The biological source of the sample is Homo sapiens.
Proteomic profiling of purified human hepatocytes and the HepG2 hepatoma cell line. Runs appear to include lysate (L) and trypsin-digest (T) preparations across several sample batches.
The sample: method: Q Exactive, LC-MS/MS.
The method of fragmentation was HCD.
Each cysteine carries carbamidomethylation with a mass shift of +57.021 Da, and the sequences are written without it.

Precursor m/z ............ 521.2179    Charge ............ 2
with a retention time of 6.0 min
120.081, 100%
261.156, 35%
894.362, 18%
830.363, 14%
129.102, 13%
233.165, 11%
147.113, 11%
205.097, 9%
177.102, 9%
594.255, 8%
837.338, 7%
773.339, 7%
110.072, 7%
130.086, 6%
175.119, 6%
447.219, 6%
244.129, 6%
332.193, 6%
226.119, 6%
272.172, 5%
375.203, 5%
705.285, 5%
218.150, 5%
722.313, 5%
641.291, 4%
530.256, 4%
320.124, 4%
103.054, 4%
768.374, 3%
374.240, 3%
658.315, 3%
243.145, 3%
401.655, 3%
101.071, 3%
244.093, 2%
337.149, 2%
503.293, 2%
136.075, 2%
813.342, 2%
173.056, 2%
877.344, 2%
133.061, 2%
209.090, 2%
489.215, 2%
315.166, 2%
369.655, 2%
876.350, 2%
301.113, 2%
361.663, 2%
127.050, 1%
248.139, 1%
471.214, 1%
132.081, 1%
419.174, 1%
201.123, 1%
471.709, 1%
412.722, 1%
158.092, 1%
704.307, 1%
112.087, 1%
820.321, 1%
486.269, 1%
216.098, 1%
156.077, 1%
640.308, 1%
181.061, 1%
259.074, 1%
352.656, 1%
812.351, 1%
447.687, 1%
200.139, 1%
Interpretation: FGDQM[+15.9949]DNAK
Est. probability: 99%
Precursor mass error: -2.0 ppm
Measured neutral mass: 1040.421 Da
Peak labels: 120.081: imm. F | 894.362: y8 | 830.363: y8-CH4SO | 129.102: y1-H2O | 147.113: y1 | 205.097: b2 | 177.102: a2 | 594.255: y5 | 837.338: y7 | 773.339: y7-CH4SO | 130.086: y1-NH3 | 447.219: y4 | 332.193: y3 | 705.285: y6-NH3 | 218.150: y2 | 722.313: y6 | 530.256: y5-CH4SO | 320.124: b3 | 658.315: y6-CH4SO | 101.071: imm. Q | 244.093: internal-DQ | 173.056: internal-GD | 877.344: y8-NH3 | 315.166: y3-NH3 | 876.350: y8-H2O | 301.113: internal-GDQ | 361.663: y6 2+ | 419.174: y7 2+ | 201.123: y2-NH3 | 704.307: y6-H2O | 820.321: y7-NH3 | 216.098: internal-DQ-CO | 352.656: y6-H2O 2+ | 447.687: y8 2+ | 200.139: y2-H2O